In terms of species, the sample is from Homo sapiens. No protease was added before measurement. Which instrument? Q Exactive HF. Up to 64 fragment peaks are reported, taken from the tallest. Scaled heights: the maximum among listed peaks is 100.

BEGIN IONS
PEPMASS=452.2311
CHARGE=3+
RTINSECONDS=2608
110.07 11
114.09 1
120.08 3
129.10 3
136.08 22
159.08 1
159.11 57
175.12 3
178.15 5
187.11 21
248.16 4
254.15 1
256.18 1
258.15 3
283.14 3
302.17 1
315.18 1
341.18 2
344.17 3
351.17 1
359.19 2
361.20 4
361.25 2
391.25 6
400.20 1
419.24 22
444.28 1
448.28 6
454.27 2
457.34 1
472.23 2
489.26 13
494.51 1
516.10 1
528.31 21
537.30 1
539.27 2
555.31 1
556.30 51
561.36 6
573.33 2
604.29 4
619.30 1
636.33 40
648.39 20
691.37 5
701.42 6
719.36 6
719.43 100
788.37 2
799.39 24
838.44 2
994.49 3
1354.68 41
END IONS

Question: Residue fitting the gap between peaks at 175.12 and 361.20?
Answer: The residue matching the gap of 186.08 is tryptophan (W), residue mass 186.08.

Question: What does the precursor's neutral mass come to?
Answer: It is 1353.671 Da, since (m/z − 1.00728) × 3 gives that value.

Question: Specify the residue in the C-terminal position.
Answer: It is arginine (R).

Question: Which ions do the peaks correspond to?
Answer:
y1 +R 175.12
y2 +W 361.20
y3 +Q 489.26
y4 +F 636.33
y5 +Y 799.39
y5++ 400.20
b2 +RV 256.18
b3 +Y 419.24
b4 +H 556.30
b5 +Y 719.36
b7 +FQ 994.49
y2-NH3 344.17
y3-NH3 472.23
y4-NH3 619.30
b2-NH3++ 120.08
b4-NH3 539.27
a3 391.25
a4 528.31
a5 691.37
parent 1354.68
imm H 110.07
imm Y 136.08

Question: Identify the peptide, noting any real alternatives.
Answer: RVYHYFQWR
ID confidence: firm, 99%

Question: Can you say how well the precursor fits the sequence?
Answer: m/z (calc) = 452.2316; error = -1.2 ppm.